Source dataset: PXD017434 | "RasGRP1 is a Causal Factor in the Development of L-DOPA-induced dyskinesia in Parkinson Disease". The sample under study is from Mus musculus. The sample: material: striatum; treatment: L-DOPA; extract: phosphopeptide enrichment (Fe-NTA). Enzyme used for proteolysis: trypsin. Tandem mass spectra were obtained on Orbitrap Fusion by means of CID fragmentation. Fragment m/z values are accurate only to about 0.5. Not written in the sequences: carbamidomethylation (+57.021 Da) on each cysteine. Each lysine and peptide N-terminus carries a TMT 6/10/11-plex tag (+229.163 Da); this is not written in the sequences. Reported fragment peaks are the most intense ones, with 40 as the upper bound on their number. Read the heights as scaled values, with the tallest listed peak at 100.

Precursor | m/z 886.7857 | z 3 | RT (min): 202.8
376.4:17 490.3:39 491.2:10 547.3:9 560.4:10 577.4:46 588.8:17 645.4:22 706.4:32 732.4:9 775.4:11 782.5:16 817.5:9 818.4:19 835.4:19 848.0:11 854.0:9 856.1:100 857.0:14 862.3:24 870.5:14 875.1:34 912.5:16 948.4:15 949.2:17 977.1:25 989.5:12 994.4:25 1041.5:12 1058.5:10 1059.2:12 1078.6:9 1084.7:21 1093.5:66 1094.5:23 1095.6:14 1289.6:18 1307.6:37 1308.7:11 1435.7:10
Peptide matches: {"AGSPGS(ph)EVVTLQQFLEESNK": "uncertain, 50%", "AGS(ph)PGSEVVTLQQFLEESNK": "uncertain, 50%"}
The site of the modification is ambiguous.
Observed mass: 2657.335 Da
Ions assigned under the best match:
490.3,y2
491.2,y2 M+1
547.3,b9²⁺
577.4,y3
588.8,b10-H2O²⁺
645.4,b11-H2O²⁺
706.4,y4
782.5,b13²⁺
817.5,y5-H2O
818.4,y5-NH3
835.4,y5
854.0,parent-H3PO4³⁺
856.1,b14²⁺
912.5,b15²⁺
948.4,y6
977.1,b16²⁺
994.4,b8
1041.5,b17²⁺
1058.5,y17-H3PO4²⁺
1059.2,y16²⁺
1078.6,y7-NH3
1093.5,b9
1094.5,b9 M+1
1095.6,y7
1289.6,b11-H2O
1307.6,b11
1308.7,b11 M+1
1435.7,b12